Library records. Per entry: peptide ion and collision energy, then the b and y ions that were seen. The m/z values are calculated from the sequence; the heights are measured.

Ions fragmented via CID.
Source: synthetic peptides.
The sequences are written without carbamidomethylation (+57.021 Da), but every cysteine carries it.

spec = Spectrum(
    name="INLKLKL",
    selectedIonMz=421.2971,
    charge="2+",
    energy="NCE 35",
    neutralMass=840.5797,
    masses=np.array([614.460,364.755,728.503,355.750,228.134,501.376,710.492,373.281,582.397,341.218,469.313,132.102,260.197,307.734]),
    heights=np.array([1000,904,635,577,558,365,250,173,173,154,96,77,77,38]),
    assignment=["y5","y6++","y6","b6++","b2","y4","b6","y3","b5","b3","b4","y1","y2","y5++"]
)

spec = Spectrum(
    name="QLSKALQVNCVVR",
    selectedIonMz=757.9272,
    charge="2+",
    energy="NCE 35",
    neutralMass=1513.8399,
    masses=np.array([1058.578,874.456,987.540,637.356,746.398,647.329,693.898,641.398,1273.704,533.286,593.840,868.525,329.182,373.256,457.277,1186.672,1340.735,274.187,494.274,528.314]),
    heights=np.array([1000,947,947,631,579,526,316,263,263,211,158,158,105,105,105,105,105,53,53,53]),
    assignment=["y9","y7","y8","y11++","y6","y5","y12++","b6","y11","y4","y10++","b8","b3","y3","b4","y10","b12","y2","y8++","b5"]
)

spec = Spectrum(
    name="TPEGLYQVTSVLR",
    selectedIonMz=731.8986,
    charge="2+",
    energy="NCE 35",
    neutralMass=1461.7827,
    masses=np.array([965.541,802.478,681.375,575.351,674.420,1135.647,474.303,498.256,1264.690,888.446,1078.625,661.319,789.378,989.494,288.203,328.150,387.271,385.172,632.848,1175.594,1288.678]),
    heights=np.array([1000,590,490,460,380,360,240,140,140,130,130,110,70,70,60,50,50,40,40,30,30]),
    assignment=["y8","y7","y12++","y5","y6","y10","y4","b5","y11","b8","y9","b6","b7","b9","y2","b3","y3","b4","y11++","b11","b12"]
)

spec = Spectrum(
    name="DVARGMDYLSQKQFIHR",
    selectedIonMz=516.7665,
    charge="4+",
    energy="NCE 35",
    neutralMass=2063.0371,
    masses=np.array([617.321,660.365,440.579,499.262,478.775,498.245,578.833,522.291,745.330,478.921,717.878,908.393,312.178,572.330,682.835,746.864,386.224,425.262,455.559,593.642,630.303,700.389,175.119,215.103,348.530,414.746,442.241,454.700,547.268,650.344,820.398,554.758,828.484]),
    heights=np.array([1000,280,160,90,80,80,70,60,60,50,50,50,40,40,40,40,30,30,30,30,30,30,20,20,20,20,20,20,20,20,20,10,10]),
    assignment=["y15+++","y10++","y10+++","b5","y7++","b13+++","y9++","y8++","b7","y11+++","y11++","b8","y2","y4","b12++","b13++","y9+++","y3","b12+++","y14+++","b6","y5","y1","b2","y8+++","y6++","b4","b8++","b14+++","y16+++","b14++","b10++","y6"]
)

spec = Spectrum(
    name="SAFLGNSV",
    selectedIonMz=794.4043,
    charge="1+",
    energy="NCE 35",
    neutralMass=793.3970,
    masses=np.array([677.325,636.335,489.267,590.293,419.229,476.250,306.145,376.183,319.161]),
    heights=np.array([1000,846,795,590,308,256,231,64,26]),
    assignment=["b7","y6","y5","b6","b4","b5","b3","y4","y3"]
)

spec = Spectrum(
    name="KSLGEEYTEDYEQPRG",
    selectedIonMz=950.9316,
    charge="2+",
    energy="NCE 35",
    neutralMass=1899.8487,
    masses=np.array([749.358,1094.475,1152.505,1257.538,1572.670,864.385,1386.581,993.427,457.252,886.884,329.193,1444.611,1772.761,586.294,807.388,913.416,1037.479,644.325,1685.729,908.436,1515.623,515.282,497.217,1315.569,843.368,547.741,658.288,693.794,722.809,786.826,519.243,629.273,758.315,835.365,1669.723,386.240]),
    heights=np.array([1000,620,590,590,410,340,310,290,250,220,210,180,170,160,150,140,130,120,110,90,80,70,50,50,40,30,30,30,30,30,20,20,20,20,20,10]),
    assignment=["y6","y9","b10","y10","b13","y7","y11","y8","y4","y15++","y3","b12","y15","y5","b7","b15++","b9","b6","y14","b8","y12","b5","y8++","b11","y14++","y9++","b11++","y11++","b12++","y13++","b9++","y10++","y12++","b14++","b14","b4"]
)

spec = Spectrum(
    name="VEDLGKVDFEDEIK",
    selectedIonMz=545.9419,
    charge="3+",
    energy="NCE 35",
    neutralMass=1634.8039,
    masses=np.array([704.354,768.875,229.118,590.298,646.840,344.145,260.197,428.724,688.814,780.377,457.229,504.266,633.309,895.404,994.473]),
    heights=np.array([1000,150,80,60,50,30,20,20,20,20,10,10,10,10,10]),
    assignment=["y12++","y13++","b2","y10++","y11++","b3","y2","b8++","b12++","y6","b4","y4","y5","y7","y8"]
)

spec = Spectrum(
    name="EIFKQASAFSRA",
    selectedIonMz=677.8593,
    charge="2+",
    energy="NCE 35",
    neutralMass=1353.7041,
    masses=np.array([837.421,709.363,638.326,556.796,633.336,483.262,965.516,551.294,480.257,613.338,646.356,1112.585,438.235,333.188,555.285,518.297,717.393,243.134,390.202,804.425,875.462,1022.531,246.156]),
    heights=np.array([1000,700,370,330,200,170,160,140,120,120,110,100,60,50,50,40,40,30,20,20,20,20,10]),
    assignment=["y8","y7","y6","y10++","b11++","y9++","y9","y5","y4","y11++","b5","y10","b8++","y3","b10++","b4","b6","b2","b3","b7","b8","b9","y2"]
)

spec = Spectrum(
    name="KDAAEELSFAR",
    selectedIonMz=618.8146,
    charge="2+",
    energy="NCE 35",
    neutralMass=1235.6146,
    masses=np.array([1108.527,993.500,851.426,722.383,480.257,593.341,922.463,244.129,757.373,515.246,315.166,393.224,644.289,1062.510,386.203,497.254,844.405,297.174,246.156,426.217,991.473,258.127,554.767,461.735]),
    heights=np.array([1000,620,560,480,390,390,360,130,130,120,110,110,80,80,60,60,60,50,40,40,40,30,20,10]),
    assignment=["y10","y9","y7","y6","y4","y5","y8","b2","b7","b5","b3","y3","b6","b10","b4","y9++","b8","y5++","y2","y7++","b9","b5++","y10++","y8++"]
)

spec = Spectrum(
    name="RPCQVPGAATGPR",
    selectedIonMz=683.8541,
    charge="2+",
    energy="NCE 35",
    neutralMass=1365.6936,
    masses=np.array([629.337,1210.600,726.389,641.319,1038.515,937.467,1095.536,866.430,825.458,605.803,953.516,1113.547,413.233,596.798,542.250,430.241,795.393,1192.589,414.192,254.161,272.172,329.193,369.689,433.719,501.278,557.277,572.315,398.200,548.272,738.372,469.237]),
    heights=np.array([1000,470,370,310,290,260,230,150,120,110,110,110,90,90,80,60,60,60,50,40,30,30,30,30,30,30,30,20,20,20,10]),
    assignment=["y7","y12","y8","b5","b10","b9","b11","b8","y9","y12++","y10","y11","y9++","b12++","b4","y4","b7","b12","b3","b2","y2","y3","b6++","b8++","y5","y11++","y6","b7++","b11++","b6","b9++"]
)

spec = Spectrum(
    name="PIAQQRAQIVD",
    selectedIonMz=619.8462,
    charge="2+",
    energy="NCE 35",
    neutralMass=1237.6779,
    masses=np.array([503.793,553.327,447.251,1028.548,893.495,1006.579,765.437,694.399,545.293,701.394,829.453,957.511,211.144,282.181,538.298,233.113,346.197,410.240,474.256]),
    heights=np.array([1000,840,400,150,130,90,70,50,40,40,40,40,30,30,30,20,20,20,20]),
    assignment=["b9++","b10++","b8++","y9","b8","b9","b7","b6","y5","y6","y7","y8","b2","b3","b5","y2","y3","b4","y4"]
)

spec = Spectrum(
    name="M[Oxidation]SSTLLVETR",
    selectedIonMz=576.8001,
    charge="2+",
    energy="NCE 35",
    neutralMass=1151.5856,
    masses=np.array([405.209,617.362,504.278,730.446,831.493,536.238,748.391,235.075,649.323,918.525,276.167,877.434,459.766,1005.557,503.282,978.481,175.119,322.107,423.154]),
    heights=np.array([1000,733,700,500,400,333,333,267,267,267,200,167,133,133,100,100,67,67,67]),
    assignment=["y3","y5","y4","y6","y7","b5","b7","b2","b6","y8","y2","b8","y8++","y9","y9++","b9","y1","b3","b4"]
)